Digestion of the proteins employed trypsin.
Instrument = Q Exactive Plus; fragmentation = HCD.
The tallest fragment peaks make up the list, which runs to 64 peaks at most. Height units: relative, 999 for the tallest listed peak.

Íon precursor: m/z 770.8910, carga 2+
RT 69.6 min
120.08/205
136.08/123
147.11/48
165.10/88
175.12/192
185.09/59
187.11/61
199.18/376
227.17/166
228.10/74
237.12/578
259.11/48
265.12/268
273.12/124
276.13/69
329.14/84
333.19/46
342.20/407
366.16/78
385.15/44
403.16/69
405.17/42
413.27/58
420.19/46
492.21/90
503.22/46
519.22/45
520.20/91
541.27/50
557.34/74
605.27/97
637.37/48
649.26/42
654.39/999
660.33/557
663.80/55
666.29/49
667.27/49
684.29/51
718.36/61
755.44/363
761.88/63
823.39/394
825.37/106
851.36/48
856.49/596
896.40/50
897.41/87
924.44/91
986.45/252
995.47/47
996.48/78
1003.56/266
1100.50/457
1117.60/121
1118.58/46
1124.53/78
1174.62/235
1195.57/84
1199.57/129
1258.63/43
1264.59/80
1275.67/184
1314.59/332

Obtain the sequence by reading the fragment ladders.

The precursor at m/z 770.8910 with charge 2+ has a neutral mass of 1539.767 Da.

The y ions, taken from the C-terminus, build up from water plus a proton (19.018):
y1 175.12: +156.10 = R
y3 333.19: +158.07 = a gap that could be A + S, or G + T
y 660.33: +327.14 = residues not identified by this step
y 823.39: +163.06 = Y
y 986.45: +163.06 = Y
y 1100.50: +114.05 = N
y 1199.57: +99.07 = V
y 1314.59: +115.02 = D
From the last y ion to the whole peptide (MH+): 226.18 = a mass that would fit L/I + L/I

b series | from N-terminus | start H+ (1.007):
b2 227.17: +226.16 = a mass that would fit L/I + L/I
b3 342.20: +115.03 = D

That gives {226.16}DVNYY{327.14}{158.07}R; these steps do not settle the rest.

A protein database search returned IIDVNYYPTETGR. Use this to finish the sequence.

226.16: II, 226.168 by calculation
327.14: PTE, 327.143 by calculation
158.07: TG, 158.069 by calculation
Its calculated mass is 1539.757 Da, and the precursor gives 1539.767.

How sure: high
Interpreted peaks: 660.33 y6, 1100.50 y9, 342.20 b3, 823.39 y7, 199.18 a2, 1314.59 y11, 986.45 y8, 175.12 y1, 227.17 b2, 1199.57 y10, 136.08 imm(Y), 492.21 internal DVNY, 329.14 internal DVN, 761.88 precursor-H2O++, 333.19 y3
Likely interfering peptide: TYTGNFTTPPTALR, charge 2, m/z 770.39; its peaks: 265.12 b2, 366.16 b3, 557.34 y5, 654.39 y6, 684.29 b6, 755.44 y7, 856.49 y8, 1003.56 y9, 1117.60 y10, 1174.62 y11, 1275.67 y12